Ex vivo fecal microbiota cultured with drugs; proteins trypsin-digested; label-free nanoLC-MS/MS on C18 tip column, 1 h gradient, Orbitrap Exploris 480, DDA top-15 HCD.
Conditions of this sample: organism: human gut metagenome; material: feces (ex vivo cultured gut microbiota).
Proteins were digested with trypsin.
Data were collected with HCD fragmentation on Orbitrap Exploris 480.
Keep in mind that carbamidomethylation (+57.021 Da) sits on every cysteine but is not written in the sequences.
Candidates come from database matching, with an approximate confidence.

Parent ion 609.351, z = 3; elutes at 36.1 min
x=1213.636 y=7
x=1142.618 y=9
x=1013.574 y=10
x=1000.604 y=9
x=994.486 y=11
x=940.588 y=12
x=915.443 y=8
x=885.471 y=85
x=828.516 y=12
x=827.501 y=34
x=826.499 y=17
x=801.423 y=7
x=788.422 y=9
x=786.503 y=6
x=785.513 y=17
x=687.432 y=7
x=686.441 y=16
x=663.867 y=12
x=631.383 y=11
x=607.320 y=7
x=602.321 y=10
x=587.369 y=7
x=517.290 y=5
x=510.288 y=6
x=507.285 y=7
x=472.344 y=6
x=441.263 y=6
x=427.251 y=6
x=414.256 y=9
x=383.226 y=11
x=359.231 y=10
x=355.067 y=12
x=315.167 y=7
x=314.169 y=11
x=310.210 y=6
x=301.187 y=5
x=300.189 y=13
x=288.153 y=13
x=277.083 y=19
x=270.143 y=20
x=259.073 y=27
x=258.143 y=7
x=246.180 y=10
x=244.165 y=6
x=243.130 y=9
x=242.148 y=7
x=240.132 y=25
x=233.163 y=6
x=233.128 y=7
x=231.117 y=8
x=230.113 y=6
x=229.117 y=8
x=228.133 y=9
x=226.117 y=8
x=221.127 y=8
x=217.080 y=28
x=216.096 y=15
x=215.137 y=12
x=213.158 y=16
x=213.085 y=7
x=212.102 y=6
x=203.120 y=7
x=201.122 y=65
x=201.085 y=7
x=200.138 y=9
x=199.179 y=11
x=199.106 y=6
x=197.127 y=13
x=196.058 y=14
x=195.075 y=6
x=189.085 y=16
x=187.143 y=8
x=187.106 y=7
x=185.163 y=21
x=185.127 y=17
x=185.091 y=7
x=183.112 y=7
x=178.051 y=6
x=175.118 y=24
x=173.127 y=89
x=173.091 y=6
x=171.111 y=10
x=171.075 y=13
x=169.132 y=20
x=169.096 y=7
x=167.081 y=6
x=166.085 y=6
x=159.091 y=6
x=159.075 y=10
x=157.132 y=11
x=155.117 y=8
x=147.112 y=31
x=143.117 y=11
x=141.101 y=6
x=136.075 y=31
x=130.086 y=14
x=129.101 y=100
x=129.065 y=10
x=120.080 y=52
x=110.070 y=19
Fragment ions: 173.13 a2; 175.12 y1; 183.11 b2-H2O; 201.12 b2; 228.13 int. VAG; 240.13 int. SVA-H2O; 258.14 int. SVA; 270.14 b3-H2O; 288.15 b3; 300.19 int. SLV; 314.17 int. IAE; 383.23 b4-H2O; 507.29 y10^2; 602.32 y6; 607.32 y12^2; 663.87 y13^2; 788.42 y8; 885.47 y9; 1013.57 y10; 1142.62 y11; 1213.64 y12
Suggested sequence: SLSLVIAEKPSVAGDIAR
Certainty: 0.99
Molecular formula: C80H140N22O26
Bonds covered: 10 of 17
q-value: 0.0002
Order not fixed by the main ion series: S1-L2, L4-V5, S11-V12, A13-A17